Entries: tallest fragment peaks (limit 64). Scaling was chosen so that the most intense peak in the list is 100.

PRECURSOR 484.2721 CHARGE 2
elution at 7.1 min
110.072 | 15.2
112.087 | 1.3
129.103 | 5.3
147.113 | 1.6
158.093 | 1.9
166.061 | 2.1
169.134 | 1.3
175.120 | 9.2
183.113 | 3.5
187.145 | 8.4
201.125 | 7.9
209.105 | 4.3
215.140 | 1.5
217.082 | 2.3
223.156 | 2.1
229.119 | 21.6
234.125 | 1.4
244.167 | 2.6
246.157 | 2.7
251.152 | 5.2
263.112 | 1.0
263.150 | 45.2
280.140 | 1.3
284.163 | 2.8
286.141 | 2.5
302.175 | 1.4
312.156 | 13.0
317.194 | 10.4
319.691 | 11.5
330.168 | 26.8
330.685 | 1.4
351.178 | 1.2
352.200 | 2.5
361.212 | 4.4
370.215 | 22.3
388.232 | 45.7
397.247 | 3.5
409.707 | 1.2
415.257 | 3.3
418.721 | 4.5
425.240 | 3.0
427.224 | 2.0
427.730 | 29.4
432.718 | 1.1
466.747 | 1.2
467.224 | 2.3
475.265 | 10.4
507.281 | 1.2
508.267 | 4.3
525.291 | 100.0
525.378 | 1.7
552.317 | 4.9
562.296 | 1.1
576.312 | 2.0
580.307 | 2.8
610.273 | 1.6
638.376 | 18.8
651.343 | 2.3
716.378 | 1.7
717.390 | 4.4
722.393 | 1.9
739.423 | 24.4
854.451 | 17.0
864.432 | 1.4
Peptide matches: {"LDTIHAAAR": 0.99}
PTMs: none
Bond coverage: 8 of 8
Species: Acididesulfobacillus acetoxydans
Peak labels: 175.120 (y1 +R), 246.157 (y2 +A), 317.194 (y3 +A), 388.232 (y4 +A), 525.291 (y5 +H), 263.150 (y5++), 638.376 (y6 +I), 319.691 (y6++), 739.423 (y7 +T), 370.215 (y7++), 854.451 (y8 +D), 427.730 (y8++), 229.119 (b2 +LD), 330.168 (b3 +T), 580.307 (b5 +IH), 651.343 (b6 +A), 722.393 (b7 +A), 158.093 (y1-NH3), 508.267 (y5-NH3), 361.212 (y7-H2O++), 418.721 (y8-H2O++), 312.156 (b3-H2O), 425.240 (b4-H2O), 562.296 (b5-H2O), 201.125 (a2), 302.175 (a3), 552.317 (a5), 475.265 (p-H2O++), 187.145 (internal TI-CO), 209.105 (internal HA), 215.140 (internal TI), 217.082 (internal DT), 223.156 (internal IH-CO), 251.152 (internal IH), 280.140 (internal HAA), 351.178 (internal HAAA), 352.200 (internal TIH), 467.224 (internal DTIH), 110.072 (immonium H), 112.087 (immonium R-NH3)

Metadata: Taxonomy: Acididesulfobacillus acetoxydans. Recorded for this sample: strain: DSM 29876; material: cells; medium: anoxic basal medium with glycerol and yeast extract; time: mid-exponential phase; treatment: nitrate as electron acceptor (20 mM nitrate). Peptides were produced with trypsin as the protease. Instrument = Orbitrap Exploris 480; fragmentation = HCD.